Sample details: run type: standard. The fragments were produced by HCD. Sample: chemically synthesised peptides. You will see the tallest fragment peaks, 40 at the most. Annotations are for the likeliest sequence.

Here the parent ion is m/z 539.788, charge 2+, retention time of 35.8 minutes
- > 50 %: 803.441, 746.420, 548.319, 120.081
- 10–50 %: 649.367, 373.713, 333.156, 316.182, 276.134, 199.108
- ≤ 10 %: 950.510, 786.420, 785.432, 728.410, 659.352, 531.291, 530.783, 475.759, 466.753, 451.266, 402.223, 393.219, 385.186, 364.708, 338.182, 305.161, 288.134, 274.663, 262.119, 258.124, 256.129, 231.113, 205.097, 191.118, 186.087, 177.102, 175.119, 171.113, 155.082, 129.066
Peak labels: F immonium = 120.08, b(2)+ = 129.07, internal-GP = 155.08, internal-PT-CO = 171.11, y(1)+ = 175.12, internal-FG-CO = 177.10, internal-PT = 199.11, internal-FG = 205.10, internal-GPT = 256.13, b(3)-H2O+ = 258.12, b(3)+ = 276.13, a(4)+ = 305.16, y(5)-H2O++ = 316.18, b(4)+ = 333.16, y(2)+ = 338.18, y(6)-H2O++ = 364.71, y(6)++ = 373.71, y(7)-H2O++ = 393.22, y(7)++ = 402.22, y(3)+ = 451.27, y(8)-H2O++ = 466.75, y(8)++ = 475.76, p-H2O++ = 530.78, y(4)-NH3+ = 531.29, y(4)+ = 548.32, y(5)+ = 649.37, y(6)-H2O+ = 728.41, y(6)+ = 746.42, y(7)-H2O+ = 785.43, y(7)-NH3+ = 786.42, y(7)+ = 803.44, y(8)+ = 950.51
Call: GAFGPTPLYR
Confidence in the match: secure
Mods: none
Molecular formula: C51H75N13O13
Intensity explained: 93%
Bonds covered: 8 of 9
Observed mass: 1077.561 Da